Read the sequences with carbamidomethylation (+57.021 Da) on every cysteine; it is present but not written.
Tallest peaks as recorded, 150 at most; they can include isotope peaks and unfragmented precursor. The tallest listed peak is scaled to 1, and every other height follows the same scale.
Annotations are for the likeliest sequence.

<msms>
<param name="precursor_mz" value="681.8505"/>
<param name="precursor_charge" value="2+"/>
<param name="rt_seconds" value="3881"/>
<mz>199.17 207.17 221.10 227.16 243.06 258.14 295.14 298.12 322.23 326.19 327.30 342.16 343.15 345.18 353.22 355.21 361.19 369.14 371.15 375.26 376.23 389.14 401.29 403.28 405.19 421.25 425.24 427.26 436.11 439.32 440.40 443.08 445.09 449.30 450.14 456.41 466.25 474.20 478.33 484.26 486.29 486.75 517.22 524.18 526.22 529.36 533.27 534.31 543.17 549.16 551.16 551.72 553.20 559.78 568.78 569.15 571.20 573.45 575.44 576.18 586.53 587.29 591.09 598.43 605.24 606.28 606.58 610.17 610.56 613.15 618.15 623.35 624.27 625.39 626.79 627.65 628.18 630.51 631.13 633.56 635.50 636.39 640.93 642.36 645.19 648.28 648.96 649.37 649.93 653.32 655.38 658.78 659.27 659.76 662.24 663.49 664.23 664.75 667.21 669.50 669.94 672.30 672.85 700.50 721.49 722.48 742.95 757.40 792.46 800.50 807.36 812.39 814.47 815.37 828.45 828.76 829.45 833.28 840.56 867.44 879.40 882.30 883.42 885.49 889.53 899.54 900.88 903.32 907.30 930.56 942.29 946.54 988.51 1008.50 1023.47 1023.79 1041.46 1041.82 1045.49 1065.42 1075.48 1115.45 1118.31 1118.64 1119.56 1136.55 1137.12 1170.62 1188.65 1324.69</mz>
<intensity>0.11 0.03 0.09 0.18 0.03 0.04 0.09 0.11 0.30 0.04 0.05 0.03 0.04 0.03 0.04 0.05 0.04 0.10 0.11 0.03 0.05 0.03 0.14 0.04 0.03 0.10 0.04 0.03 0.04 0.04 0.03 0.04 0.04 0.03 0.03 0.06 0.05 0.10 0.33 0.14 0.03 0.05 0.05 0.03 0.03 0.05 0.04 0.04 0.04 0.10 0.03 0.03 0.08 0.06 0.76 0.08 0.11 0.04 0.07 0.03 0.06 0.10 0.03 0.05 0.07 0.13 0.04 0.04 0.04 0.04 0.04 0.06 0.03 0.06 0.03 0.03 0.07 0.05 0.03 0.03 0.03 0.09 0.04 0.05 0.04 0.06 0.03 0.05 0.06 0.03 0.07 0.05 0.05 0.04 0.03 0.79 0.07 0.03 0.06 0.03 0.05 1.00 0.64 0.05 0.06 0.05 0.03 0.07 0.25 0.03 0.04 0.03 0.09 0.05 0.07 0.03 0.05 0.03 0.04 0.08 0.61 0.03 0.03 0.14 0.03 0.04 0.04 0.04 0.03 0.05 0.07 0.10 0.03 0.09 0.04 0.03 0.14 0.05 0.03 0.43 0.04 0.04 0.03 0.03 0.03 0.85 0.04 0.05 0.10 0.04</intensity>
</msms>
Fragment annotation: [(322.23, "y2"), (421.25, "y3"), (478.33, "y4"), (549.16, "y5"), (606.28, "y6"), (663.49, "y7"), (792.46, "y8"), (879.40, "y9"), (1008.50, "y10"), (1065.42, "y11"), (1136.55, "y12"), (568.78, "y12^2"), (227.16, "b2"), (298.12, "b3"), (355.21, "b4"), (484.26, "b5"), (571.20, "b6"), (757.40, "b8"), (814.47, "b9"), (885.49, "b10"), (1041.46, "b12"), (1188.65, "b13"), (466.25, "b5-H2O"), (553.20, "b6-H2O"), (867.44, "b10-H2O"), (1023.47, "b12-H2O"), (1170.62, "b13-H2O"), (199.17, "a2"), (327.30, "a4"), (672.85, "p-H2O^2"), (815.37, "b9+i")]
Proposed peptide: LIAGESEGGAGVFR
Confidence in the match: secure, 99%
Other contenders: nothing close
Formula: C59H95N17O20
Monoisotopic mass: 1361.6939 Da
Error: -5.5 ppm

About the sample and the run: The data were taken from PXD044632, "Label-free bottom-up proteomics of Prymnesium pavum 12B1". The sample under study is from Prymnesium parvum. Sample details: strain: 12B1; material: lyophilized cell pellet; extract: tryptic peptides (urea/SDS lysate). Cleaved with trypsin. Recorded with CID fragmentation (instrument: Orbitrap Fusion). Expect fragment mass errors of up to 0.5 m/z.